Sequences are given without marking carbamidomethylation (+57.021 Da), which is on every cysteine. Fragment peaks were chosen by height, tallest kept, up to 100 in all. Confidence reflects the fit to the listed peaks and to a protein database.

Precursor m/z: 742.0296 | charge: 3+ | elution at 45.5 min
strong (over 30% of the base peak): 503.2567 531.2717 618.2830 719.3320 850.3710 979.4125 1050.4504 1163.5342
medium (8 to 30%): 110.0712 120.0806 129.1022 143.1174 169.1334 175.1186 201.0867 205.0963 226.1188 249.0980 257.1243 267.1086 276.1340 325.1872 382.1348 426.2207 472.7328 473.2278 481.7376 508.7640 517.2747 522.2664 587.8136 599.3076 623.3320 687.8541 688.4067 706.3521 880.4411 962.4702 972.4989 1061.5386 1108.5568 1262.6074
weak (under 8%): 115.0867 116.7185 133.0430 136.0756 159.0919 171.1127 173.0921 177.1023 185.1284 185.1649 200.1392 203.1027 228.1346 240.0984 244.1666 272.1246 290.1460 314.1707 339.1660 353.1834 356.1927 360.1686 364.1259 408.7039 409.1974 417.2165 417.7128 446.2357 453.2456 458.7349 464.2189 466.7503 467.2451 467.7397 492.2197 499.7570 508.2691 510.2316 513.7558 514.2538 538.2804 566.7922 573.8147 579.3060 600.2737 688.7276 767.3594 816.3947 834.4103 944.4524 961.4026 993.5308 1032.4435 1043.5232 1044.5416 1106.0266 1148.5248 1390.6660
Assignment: EHDKPVQQVIAEMTN[Deamidated]GGVDR 0.99
Theoretical neutral mass: 2223.0590 Da; Precursor error: +3.6 ppm; Cleavages seen: 16 of 19; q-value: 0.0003; Neutral mass: 2223.067 Da; Residues the ladder does not order: E1-H2, P5-V6, G17-V18
Matched peaks:
110.0712 → immonium H
173.0921 → int AE-CO
175.1186 → y1
185.1284 → int IA
200.1392 → int VQ-CO
201.0867 → int AE
228.1346 → int VQ
249.0980 → b2-H2O
257.1243 → int QQ
267.1086 → b2
272.1246 → int GVD
290.1460 → y2
314.1707 → int IAE
325.1872 → int PVQ
356.1927 → int VQQ
360.1686 → y7²⁺
364.1259 → b3-H2O
382.1348 → b3
408.7039 → b7-H2O²⁺
409.1974 → b7-NH3²⁺
417.7128 → b7²⁺
446.2357 → y4
453.2456 → int PVQQ
472.7328 → b8-H2O²⁺
473.2278 → b8-NH3²⁺
481.7376 → b8²⁺
492.2197 → b4-H2O
503.2567 → y5
510.2316 → b4
522.2664 → b9-H2O²⁺
531.2717 → b9²⁺
579.3060 → b10-NH3²⁺
587.8136 → b10²⁺
600.2737 → y6-H2O
618.2830 → y6
623.3320 → b11²⁺
687.8541 → b12²⁺
706.3521 → b6
719.3320 → y7
816.3947 → b7-H2O
834.4103 → b7
850.3710 → y8
944.4524 → b8-H2O
961.4026 → y9-H2O
962.4702 → b8
979.4125 → y9
1032.4435 → y10-H2O
1043.5232 → b9-H2O
1050.4504 → y10
1061.5386 → b9
1163.5342 → y11
1262.6074 → y12
1390.6660 → y13

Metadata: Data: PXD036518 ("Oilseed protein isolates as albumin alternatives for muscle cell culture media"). Conditions of this sample: organism: Brassica napus; material: rapeseed protein isolate; extract: alkaline extraction, acid precipitation, soluble at pH 7.2, ultrafiltration 3 kDa. Digestion enzyme: trypsin. Acquisition details: instrument Orbitrap Exploris 480, fragmentation HCD.